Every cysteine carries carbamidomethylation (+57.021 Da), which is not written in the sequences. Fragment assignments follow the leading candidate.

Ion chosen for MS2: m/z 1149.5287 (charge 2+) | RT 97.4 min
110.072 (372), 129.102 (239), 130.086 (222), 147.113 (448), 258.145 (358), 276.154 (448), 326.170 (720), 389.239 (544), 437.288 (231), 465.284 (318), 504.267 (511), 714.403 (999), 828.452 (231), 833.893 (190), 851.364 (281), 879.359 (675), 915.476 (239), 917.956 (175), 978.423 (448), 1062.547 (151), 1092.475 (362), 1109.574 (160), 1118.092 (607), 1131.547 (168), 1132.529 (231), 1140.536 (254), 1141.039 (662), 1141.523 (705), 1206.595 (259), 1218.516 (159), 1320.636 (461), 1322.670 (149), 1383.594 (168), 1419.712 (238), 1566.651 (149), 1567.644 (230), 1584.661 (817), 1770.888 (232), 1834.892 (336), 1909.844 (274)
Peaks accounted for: 110.072 imm. H | 129.102 y1-H2O | 130.086 y1-NH3 | 147.113 y1 | 258.145 y2-H2O | 276.154 y2 | 326.170 PLD internal | 389.239 y3 | 504.267 y4 | 714.403 y6 | 828.452 y7 | 851.364 a8 | 879.359 b8 | 915.476 y8 | 978.423 b9 | 1062.547 y9 | 1092.475 b10 | 1140.536 precursor-H2O^2 | 1141.039 precursor-H2O^2 M+1 | 1206.595 y11 | 1218.516 b12-H2O | 1320.636 y12 | 1383.594 b13 | 1419.712 y13 | 1566.651 b15-H2O | 1567.644 b15-NH3 | 1584.661 b15 | 1909.844 b18
Candidate sequences:
* (pyro)-QISNSNDHVNGSFSNPLDIEK - 99%
Modified residues: cyclisation to pyroglutamate on the N-terminus | Chemical formula: C97H148N28O37 | Monoisotopic mass: 2297.0560 Da | Precursor mass error: -5.7 ppm | Explained intensity: 76% | Backbone bonds with an ion: 11 of 20 | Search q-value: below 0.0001 | Residues whose order the peaks leave open: Q1-H8, G11-S12, P16-L17

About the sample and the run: The proteins were cleaved with trypsin. Precursor fragmentation: HCD.